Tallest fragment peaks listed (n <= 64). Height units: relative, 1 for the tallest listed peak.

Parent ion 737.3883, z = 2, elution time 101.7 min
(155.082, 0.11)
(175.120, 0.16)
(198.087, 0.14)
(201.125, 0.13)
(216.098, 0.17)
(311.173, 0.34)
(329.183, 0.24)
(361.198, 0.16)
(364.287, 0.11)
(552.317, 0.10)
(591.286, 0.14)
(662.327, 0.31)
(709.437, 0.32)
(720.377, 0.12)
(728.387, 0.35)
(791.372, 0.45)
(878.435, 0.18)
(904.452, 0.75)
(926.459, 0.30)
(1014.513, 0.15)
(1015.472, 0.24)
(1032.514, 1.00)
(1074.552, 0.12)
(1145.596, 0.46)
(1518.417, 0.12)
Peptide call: QSLIQLEATEWR
Confidence: near certain
Mods: none; Calculated mass: 1472.7623 Da; Error: -0.2 ppm; Explained intensity: 76%; Bonds covered: 9 of 11; Protein's organism: Mus musculus; Measured neutral mass: 1472.762 Da; Order taken from the database: Q1-S2, T9-E10
Fragment assignments: y1 175.120; b2-H2O 198.087; internal-SL 201.125; b2 216.098; b3-H2O 311.173; b3 329.183; y2 361.198; b5-H2O 552.317; y4 591.286; y5 662.327; prec-H2O^2 728.387; y6 791.372; y7 904.452; y8-H2O 1014.513; y8 1032.514; y9 1145.596

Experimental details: The biological source of the sample is Mus musculus. The proteins underwent trypsin digestion. Instrument: Orbitrap Exploris 480, HCD.